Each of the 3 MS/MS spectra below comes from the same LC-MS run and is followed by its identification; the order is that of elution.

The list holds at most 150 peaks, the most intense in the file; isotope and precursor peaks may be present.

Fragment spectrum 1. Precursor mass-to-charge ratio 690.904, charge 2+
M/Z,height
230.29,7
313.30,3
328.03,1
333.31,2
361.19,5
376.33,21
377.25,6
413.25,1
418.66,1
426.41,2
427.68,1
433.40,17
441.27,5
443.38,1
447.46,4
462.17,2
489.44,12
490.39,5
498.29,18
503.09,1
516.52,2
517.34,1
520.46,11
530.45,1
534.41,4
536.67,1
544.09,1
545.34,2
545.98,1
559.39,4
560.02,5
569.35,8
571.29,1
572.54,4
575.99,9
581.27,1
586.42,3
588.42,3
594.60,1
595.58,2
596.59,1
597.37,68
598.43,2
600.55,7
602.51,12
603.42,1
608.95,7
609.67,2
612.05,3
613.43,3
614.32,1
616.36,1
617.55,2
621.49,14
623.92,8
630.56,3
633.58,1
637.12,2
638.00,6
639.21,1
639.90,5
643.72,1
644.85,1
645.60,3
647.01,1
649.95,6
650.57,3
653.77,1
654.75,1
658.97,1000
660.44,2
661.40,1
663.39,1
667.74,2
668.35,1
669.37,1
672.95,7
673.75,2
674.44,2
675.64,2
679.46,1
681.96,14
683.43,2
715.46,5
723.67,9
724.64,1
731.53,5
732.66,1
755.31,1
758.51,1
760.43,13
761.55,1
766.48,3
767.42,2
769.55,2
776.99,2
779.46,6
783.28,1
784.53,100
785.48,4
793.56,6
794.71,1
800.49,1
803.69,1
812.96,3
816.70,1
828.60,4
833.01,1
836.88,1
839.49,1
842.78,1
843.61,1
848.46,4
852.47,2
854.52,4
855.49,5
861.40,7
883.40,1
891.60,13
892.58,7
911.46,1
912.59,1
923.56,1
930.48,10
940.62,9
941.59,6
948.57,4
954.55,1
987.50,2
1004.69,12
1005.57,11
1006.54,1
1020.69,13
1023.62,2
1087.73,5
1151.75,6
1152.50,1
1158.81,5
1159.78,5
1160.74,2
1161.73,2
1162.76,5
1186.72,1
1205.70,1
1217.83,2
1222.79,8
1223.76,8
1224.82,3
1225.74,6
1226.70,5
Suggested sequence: [TMT6plex]-M[Oxidation]LC[Carbamidomethyl]EILK[TMT6plex], 85%
Modifications: a TMT 6/10/11-plex tag on the N-terminus, oxidation on M1, carbamidomethylation on C3 and a TMT 6/10/11-plex tag on K7
Calculated mass: 1379.7922 Da
Bond coverage: 1 of 6
Peak identities: 376.33 y1

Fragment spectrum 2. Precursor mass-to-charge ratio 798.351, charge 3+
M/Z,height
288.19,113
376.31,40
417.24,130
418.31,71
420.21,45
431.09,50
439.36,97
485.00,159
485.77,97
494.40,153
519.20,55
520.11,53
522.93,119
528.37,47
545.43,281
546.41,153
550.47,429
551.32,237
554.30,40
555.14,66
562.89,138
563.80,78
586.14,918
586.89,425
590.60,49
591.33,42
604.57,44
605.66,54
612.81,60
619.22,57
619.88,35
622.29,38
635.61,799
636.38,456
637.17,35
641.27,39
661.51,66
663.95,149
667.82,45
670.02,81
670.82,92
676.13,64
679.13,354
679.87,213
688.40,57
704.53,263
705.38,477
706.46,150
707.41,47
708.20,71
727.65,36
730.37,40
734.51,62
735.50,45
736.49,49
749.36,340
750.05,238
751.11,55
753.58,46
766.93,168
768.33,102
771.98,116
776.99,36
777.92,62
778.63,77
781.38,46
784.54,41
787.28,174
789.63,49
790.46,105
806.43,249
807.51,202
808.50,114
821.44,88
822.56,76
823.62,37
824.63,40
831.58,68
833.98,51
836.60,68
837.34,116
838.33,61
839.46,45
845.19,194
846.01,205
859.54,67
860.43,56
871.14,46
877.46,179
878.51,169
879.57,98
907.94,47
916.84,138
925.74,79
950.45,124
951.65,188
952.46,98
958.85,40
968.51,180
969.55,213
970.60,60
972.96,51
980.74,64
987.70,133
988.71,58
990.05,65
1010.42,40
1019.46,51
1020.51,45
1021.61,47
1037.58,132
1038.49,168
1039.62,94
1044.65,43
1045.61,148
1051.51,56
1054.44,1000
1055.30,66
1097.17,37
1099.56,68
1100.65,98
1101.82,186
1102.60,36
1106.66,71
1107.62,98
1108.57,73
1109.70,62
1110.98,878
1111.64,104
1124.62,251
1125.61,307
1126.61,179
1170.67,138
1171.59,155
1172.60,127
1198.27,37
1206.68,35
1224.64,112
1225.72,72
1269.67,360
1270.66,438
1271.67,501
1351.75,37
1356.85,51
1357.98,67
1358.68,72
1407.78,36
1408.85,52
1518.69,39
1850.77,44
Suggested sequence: [TMT6plex]-AC[Carbamidomethyl]AEC[Carbamidomethyl]FMAVSC[Carbamidomethyl]ATC[Carbamidomethyl]QEIR, 99%
Modifications: a TMT 6/10/11-plex tag on the N-terminus, carbamidomethylation on C2, carbamidomethylation on C5, carbamidomethylation on C11 and carbamidomethylation on C14
Calculated mass: 2392.0305 Da
Bond coverage: 13 of 17
Peak identities: 586.14 b8++, 635.61 b9++, 705.38 y5, 550.47 b7++, 1269.67 b9, 679.13 b10++, 545.43 y4, 704.53 y12-H2O++, 1124.62 y9, 806.43 y6, 750.05 b11-H2O++, 845.19 b13++, 968.51 b6, 877.46 y7, 787.28 y13++, 485.00 b6++, 706.46 y5 isotope, 1170.67 b8, 562.89 y9++, 1037.58 y8, 417.24 y3, 950.45 b6-H2O, 288.19 y2, 439.36 y7++, 821.44 b5, 670.02 b10-H2O++, 1099.56 b7, 859.54 y7-H2O, 661.51 b4, 688.40 y5-NH3, 528.37 y4-NH3

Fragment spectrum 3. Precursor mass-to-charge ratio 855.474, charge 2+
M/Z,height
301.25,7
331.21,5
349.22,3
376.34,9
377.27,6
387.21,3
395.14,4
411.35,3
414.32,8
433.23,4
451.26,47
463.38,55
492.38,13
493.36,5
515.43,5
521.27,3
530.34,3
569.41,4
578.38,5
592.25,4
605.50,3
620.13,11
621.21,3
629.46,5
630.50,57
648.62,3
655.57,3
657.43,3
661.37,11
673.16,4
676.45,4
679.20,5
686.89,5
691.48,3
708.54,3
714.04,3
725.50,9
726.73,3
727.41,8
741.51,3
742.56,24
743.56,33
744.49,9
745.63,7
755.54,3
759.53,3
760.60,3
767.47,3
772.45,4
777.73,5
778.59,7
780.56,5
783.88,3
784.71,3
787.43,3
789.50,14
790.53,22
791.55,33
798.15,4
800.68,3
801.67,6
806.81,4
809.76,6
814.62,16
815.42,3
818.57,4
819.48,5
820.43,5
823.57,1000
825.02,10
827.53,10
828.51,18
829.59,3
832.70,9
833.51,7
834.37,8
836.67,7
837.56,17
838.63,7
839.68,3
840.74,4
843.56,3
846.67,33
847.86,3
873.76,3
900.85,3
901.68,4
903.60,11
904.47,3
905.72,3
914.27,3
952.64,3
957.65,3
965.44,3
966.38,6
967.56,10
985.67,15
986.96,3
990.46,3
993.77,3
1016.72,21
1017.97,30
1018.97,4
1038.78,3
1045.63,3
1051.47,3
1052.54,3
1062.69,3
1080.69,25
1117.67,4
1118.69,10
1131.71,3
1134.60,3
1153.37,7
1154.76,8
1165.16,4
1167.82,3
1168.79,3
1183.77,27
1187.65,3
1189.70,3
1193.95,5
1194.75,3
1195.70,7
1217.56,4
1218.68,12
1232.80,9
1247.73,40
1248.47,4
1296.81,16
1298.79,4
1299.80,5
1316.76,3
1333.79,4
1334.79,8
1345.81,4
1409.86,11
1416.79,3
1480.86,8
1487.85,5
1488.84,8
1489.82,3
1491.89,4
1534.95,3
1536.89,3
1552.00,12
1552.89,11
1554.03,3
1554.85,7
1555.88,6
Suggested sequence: [TMT6plex]-AITDIIEM[Oxidation]DSK[TMT6plex], 90%
Modifications: a TMT 6/10/11-plex tag on the N-terminus, oxidation on M8 and a TMT 6/10/11-plex tag on K11
Calculated mass: 1708.9323 Da
Bond coverage: 3 of 10
Peak identities: 630.50 b4, 463.38 y2, 1247.73 b9, 743.56 b5, 846.67 p-H2O++, 1080.69 y7, 744.49 b5 isotope

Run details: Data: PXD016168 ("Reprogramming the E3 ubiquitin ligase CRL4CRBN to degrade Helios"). Sample from Homo sapiens. Experimental condition: run type: fraction series; strain: Jurkat; material: cells; health: T-cell acute lymphoblastic leukemia cell line; time: 4 hours; tmt channels: vehicle (DMSO) x3, ALV1 1 µM, ALV2 1 µM; fraction: 20. Protease for the digest: trypsin. Precursors were fragmented using CID; instrument: Orbitrap Fusion Lumos. The fragment scans are low resolution (about ±0.5 m/z).